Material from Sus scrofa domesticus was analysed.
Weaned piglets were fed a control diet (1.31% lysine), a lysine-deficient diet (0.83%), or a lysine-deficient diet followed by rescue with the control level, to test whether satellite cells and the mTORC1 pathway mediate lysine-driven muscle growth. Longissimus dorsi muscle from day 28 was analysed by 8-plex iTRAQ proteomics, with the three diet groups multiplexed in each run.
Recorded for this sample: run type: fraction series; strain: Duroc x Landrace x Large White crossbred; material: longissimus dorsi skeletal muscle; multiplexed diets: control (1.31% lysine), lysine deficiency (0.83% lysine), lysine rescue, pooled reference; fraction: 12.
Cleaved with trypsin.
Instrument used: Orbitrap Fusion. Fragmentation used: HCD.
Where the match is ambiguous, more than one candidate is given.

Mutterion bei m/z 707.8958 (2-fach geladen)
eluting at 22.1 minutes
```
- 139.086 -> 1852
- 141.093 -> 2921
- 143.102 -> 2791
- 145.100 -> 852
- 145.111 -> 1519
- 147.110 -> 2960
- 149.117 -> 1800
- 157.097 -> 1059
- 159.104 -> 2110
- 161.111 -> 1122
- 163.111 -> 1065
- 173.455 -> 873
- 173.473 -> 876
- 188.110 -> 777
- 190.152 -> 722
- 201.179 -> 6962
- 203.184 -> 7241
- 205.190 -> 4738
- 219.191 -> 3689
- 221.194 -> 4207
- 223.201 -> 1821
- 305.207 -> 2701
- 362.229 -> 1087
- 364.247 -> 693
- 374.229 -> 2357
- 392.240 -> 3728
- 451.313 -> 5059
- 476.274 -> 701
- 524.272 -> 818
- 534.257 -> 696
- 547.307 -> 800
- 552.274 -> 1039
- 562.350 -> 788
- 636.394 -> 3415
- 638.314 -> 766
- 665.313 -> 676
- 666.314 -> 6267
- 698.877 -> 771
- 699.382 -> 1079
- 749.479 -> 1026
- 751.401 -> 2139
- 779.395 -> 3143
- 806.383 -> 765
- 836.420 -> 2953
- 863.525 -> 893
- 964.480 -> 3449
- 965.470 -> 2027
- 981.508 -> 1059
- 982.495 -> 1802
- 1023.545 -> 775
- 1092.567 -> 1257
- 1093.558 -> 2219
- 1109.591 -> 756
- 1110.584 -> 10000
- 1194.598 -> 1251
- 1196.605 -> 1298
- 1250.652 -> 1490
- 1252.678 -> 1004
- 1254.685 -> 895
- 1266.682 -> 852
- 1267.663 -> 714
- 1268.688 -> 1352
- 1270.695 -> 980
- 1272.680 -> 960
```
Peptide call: [iTRAQ8plex]-SC[Carbamidomethyl]NLGQK[iTRAQ8plex]
Estimated probability: 99%
Precursor error: -6.3 ppm | Share of listed intensity explained: 30% | Precursor neutral mass: 1413.777 Da | Cleavage: one end was not made by the enzyme | Order taken from the database: none
Peaks accounted for:
364.247  a1
392.240  b1
451.313  y1
524.272  a2
534.257  b2-H2O
552.274  b2
562.350  y2-NH3
636.394  y3
638.314  a3
666.314  b3
699.382  precursor-NH3++
749.479  y4
751.401  a4
779.395  b4
836.420  b5
863.525  y5
964.480  b6
1023.545  y6